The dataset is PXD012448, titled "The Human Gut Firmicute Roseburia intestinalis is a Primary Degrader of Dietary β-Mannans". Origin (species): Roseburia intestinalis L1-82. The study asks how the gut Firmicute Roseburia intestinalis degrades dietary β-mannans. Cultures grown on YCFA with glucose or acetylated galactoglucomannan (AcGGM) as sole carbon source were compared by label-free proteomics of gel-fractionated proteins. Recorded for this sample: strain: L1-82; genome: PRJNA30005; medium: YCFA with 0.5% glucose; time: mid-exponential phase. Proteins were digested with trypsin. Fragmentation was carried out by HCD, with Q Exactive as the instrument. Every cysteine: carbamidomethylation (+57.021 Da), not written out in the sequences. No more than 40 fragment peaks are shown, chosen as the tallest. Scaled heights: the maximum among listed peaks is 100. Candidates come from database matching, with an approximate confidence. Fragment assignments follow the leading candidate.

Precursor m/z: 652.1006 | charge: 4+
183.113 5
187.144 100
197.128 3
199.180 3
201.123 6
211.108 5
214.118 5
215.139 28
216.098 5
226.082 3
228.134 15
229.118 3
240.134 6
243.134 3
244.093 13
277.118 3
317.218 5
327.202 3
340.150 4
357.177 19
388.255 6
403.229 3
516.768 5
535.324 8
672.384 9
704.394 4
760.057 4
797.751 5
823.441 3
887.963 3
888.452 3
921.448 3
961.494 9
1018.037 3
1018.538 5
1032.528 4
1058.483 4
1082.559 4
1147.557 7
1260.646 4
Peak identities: y3 317.218 | y4 388.255 | y5 535.324 | y6 672.384 | y9 1032.528 | y9 2+ 516.768 | y10 1147.557 | y11 1260.646 | y14 2+ 823.441 | y15 2+ 887.963 | y16 2+ 961.494 | y17 2+ 1018.037 | y18 2+ 1082.559 | y19 3+ 760.057 | y20 3+ 797.751 | b2 215.139 | b2-H2O 197.128 | a2 187.144 | internal ID-CO 201.123 | internal NE-CO 216.098 | internal NE-H2O 226.082 | internal LN 228.134 | internal ID 229.118 | internal EI 243.134 | internal NE 244.093 | internal FE 277.118 | internal LNE 357.177 | y17 2+ isotope 1018.538
Rank 1: TILNEIFEKEKIDSCIHFAGLK
Confidence: almost certain, 99%
Modifications: only the fixed ones; Theoretical neutral mass: 2604.3622 Da; Error: +4.3 ppm; Explained intensity: 86%; Bonds covered: 14 of 21; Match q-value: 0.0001; Measured neutral mass: 2604.373 Da